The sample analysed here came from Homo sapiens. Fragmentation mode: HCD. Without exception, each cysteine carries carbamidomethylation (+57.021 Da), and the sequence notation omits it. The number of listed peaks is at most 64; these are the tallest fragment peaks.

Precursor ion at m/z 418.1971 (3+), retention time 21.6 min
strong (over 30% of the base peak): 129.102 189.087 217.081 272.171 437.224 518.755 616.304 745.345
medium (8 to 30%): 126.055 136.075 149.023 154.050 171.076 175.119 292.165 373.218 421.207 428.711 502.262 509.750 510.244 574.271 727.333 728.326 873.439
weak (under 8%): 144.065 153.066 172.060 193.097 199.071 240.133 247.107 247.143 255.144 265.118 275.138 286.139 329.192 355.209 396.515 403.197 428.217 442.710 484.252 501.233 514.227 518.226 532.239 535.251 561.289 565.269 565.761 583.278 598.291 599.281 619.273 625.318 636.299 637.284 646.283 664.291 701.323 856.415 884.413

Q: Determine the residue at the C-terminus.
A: Arginine (R)

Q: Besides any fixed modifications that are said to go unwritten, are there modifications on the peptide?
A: No.

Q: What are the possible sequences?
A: SEYKENETPR (99%)

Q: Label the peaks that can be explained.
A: y1 +R 175.119, y2 +P 272.171, y3 +T 373.218, y4 +E 502.262, y5 +N 616.304, y6 +E 745.345, y7 +K 873.439, y7^2 437.224, y8^2 +Y 518.755, y9^2 +E 583.278, b2 +SE 217.081, b5 +YKE 637.284, y2-NH3 255.144, y3-H2O 355.209, y4-H2O 484.252, y5-H2O 598.291, y5-NH3 599.281, y6-H2O 727.333, y6-NH3 728.326, y7-NH3 856.415, y7-H2O^2 428.217, y7-NH3^2 428.711, y8-H2O^2 509.750, y8-NH3^2 510.244, y9-H2O^2 574.271, b2-H2O 199.071, b5-H2O 619.273, a2 189.087, int. YK 292.165, int. EYK-H2O 403.197, int. EYK 421.207, int. KENE 501.233, int. YKEN 535.251, immonium Y 136.075

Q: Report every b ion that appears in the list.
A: b2 and b5.